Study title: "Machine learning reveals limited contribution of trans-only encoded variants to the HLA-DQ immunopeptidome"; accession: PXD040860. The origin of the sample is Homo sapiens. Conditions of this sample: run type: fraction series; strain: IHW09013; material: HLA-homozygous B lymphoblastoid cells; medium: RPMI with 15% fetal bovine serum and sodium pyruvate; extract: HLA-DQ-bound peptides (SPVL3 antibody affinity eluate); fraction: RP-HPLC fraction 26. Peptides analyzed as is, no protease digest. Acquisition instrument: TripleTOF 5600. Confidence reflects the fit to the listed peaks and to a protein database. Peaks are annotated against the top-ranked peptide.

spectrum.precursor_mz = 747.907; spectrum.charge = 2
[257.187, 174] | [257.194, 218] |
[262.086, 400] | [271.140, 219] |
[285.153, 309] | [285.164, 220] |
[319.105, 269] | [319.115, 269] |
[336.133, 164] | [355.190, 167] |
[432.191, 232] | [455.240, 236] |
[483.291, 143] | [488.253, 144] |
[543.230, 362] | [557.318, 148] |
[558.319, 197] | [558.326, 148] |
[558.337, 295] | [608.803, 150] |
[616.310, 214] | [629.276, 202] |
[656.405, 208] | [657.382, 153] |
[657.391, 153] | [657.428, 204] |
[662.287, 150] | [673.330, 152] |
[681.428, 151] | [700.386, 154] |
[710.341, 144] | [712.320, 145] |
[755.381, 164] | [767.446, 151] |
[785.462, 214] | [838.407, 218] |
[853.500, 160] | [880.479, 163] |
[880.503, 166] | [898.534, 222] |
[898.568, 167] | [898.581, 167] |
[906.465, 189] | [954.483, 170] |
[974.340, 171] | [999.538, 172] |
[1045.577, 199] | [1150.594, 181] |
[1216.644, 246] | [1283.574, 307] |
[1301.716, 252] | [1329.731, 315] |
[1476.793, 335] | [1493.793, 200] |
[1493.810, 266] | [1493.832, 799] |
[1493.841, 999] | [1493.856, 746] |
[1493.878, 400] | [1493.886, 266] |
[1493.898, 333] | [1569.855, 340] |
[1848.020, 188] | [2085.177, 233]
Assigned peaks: 710.341 (y6+); 838.407 (y7+); 558.326 (b6+); 657.391 (b7+); 785.462 (b8+); 898.534 (b9+); 1045.577 (b10+); 1216.644 (b12+); 608.803 (b12++); 1329.731 (b13+); 767.446 (b8-H2O+); 880.503 (b9-H2O+); 1301.716 (a13+)
Peptide matches:
* SKTLGAVQIM[+15.9949]NGLF, 90%
Modified residues: oxidation on M10
Matched intensity: 17%
Bond coverage: 7 of 13
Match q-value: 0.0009
Taxon: Homo sapiens
Observed mass: 1493.799 Da
Stretches of unproven order: S1-A6, N11-G12